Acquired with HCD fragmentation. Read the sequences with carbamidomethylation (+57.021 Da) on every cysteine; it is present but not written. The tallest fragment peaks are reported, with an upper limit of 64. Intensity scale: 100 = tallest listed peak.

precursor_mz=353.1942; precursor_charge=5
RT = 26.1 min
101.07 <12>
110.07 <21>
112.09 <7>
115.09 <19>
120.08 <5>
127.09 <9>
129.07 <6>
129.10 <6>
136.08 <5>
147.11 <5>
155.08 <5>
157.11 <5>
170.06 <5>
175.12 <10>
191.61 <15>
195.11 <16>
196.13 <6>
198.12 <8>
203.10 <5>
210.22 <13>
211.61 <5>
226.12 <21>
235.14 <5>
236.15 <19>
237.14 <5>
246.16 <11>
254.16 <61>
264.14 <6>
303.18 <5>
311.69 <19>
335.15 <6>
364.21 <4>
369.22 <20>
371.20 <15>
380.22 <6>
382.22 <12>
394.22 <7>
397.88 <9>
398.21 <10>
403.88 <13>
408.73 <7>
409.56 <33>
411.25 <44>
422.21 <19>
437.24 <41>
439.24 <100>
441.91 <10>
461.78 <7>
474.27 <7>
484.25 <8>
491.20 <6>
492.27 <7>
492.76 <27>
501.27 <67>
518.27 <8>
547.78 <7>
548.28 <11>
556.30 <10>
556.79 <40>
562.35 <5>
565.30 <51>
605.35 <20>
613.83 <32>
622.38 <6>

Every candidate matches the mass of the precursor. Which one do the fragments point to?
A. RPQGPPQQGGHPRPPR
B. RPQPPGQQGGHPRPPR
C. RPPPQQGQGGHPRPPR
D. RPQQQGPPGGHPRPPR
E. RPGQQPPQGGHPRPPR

Select A (RPQGPPQQGGHPRPPR). Ion types: b and y; matched: 16 for A, 12 for B, 9 for C, 10 for D and 11 for E.

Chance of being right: 99%
Interpreted peaks: imm(Q) (101.07), imm(H) (110.07), imm(R-17) (112.09), internal GP-28 (127.09), internal GP (155.08), y(1)-18 (157.11), y(1) (175.12), b(3)(2+) (191.61), internal PP (195.11), internal PQ-28 (198.12), b(4)-17(2+) (211.61), internal PQ (226.12), b(2)-18 (236.15), b(2)-17 (237.14), b(2) (254.16), y(5)-17(2+) (303.18), y(5)(2+) (311.69), b(3)-18 (364.21), y(3) (369.22), y(6)(2+) (380.22), b(3) (382.22), y(7)(2+) (408.73), y(11)(3+) (409.56), a(4) (411.25), b(4)-17 (422.21), y(8)(2+) (437.24), b(4) (439.24), y(12)(3+) (441.91), y(9)-17(2+) (492.76), y(9)(2+) (501.27), y(10)-17(2+) (556.79), y(10)(2+) (565.30), y(5)-17 (605.35), y(11)(2+) (613.83), y(5) (622.38)